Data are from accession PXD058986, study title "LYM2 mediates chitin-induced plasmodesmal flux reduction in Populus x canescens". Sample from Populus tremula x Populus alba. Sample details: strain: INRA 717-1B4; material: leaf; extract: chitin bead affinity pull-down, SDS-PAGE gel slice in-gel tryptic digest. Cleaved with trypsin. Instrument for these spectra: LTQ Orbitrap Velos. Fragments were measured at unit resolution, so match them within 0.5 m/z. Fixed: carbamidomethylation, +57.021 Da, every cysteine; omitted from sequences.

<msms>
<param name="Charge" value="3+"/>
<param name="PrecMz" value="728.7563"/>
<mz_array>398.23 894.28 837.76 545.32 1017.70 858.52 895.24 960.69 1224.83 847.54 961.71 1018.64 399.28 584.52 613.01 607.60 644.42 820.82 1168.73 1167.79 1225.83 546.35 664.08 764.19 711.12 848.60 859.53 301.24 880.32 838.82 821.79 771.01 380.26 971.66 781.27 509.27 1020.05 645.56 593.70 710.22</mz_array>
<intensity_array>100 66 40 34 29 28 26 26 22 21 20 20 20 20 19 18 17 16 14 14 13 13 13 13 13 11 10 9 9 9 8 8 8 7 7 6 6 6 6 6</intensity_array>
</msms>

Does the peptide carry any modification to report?
No modification to report.

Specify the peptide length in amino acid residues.
21 residues long.

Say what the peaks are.
y3 301.24, y4-18 380.26, y4 398.23, y4 iso1 399.28, b10(2+) 509.27, y5 545.32, y5 iso1 546.35, y11(2+) 584.52, b12(2+) 607.60, y12(2+) 613.01, y6 644.42, y6 iso1 645.56, b13(2+) 664.08, b15(2+) 771.01, y15-18(2+) 781.27, b16(2+) 820.82, b8 847.54, b8 iso1 848.60, y8 858.52, y8 iso1 859.53, b17(2+) 894.28, b9 960.69, y9 971.66, b10 1017.70, b10 iso1 1018.64, b20(2+) 1020.05, y11 1167.79, y12 1224.83, y12 iso1 1225.83

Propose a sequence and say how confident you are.
NLGHIAQIIGPVLDVVFPPGK (firm)

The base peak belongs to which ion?
Ion y4 is the peak at m/z 398.23: the last 4 residues (PPGK), charge 1+.

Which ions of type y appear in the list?
y3, y4, y5, y6, y8, y9, y11 and y12.

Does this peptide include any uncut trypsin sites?
None present.

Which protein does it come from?
ATP synthase subunit beta, chloroplastic (atpB, A4GYR7, Populus trichocarpa), residues 19 to 39; number of other genes with the same peptide: 4.